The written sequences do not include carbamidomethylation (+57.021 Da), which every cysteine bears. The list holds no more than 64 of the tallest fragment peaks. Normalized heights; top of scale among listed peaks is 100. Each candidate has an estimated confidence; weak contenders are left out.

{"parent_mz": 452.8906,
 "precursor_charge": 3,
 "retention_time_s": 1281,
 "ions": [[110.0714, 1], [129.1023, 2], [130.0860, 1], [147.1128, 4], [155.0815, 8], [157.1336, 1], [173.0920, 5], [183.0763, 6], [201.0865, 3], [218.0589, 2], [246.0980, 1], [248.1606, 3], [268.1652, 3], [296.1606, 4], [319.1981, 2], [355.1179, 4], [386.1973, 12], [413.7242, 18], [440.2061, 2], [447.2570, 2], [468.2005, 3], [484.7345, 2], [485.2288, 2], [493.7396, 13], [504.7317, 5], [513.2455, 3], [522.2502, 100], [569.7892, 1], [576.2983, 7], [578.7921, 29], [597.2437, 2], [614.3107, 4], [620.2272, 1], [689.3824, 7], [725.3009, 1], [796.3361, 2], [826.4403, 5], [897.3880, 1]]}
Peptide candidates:
1) EALGCHIEQATK, 0.99
Chemical formula: C56H93N17O20S
Calculated monoisotopic mass: 1355.6503 Da
Precursor mass error: -0.3 ppm
Share of listed intensity explained: 90%
Bonds covered: 11 of 11
Residues the ladder does not order: none
Peak annotations: y9^2 = 522.2502, y10^2 = 578.7921, y7^2 = 413.7242, y8^2 = 493.7396, y10^3 = 386.1973, y6 = 689.3824, y5 = 576.2983, b2-H2O = 183.0763, y7 = 826.4403, a2 = 173.0920, internal GCH = 355.1179, y1 = 147.1128, b3-H2O = 296.1606, y11^2 = 614.3107, y2 = 248.1606, internal LGCH = 468.2005, y9-H2O^2 = 513.2455, b2 = 201.0865, y4 = 447.2570, y1-H2O = 129.1023, y3 = 319.1981, internal GC = 218.0589, y8-NH3^2 = 485.2288, y8-H2O^2 = 484.7345, y10-H2O^2 = 569.7892, immonium H = 110.0714, y1-NH3 = 130.0860

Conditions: Sample conditions: run type: standard. The fragments were produced by HCD. The peptides are synthetic standards.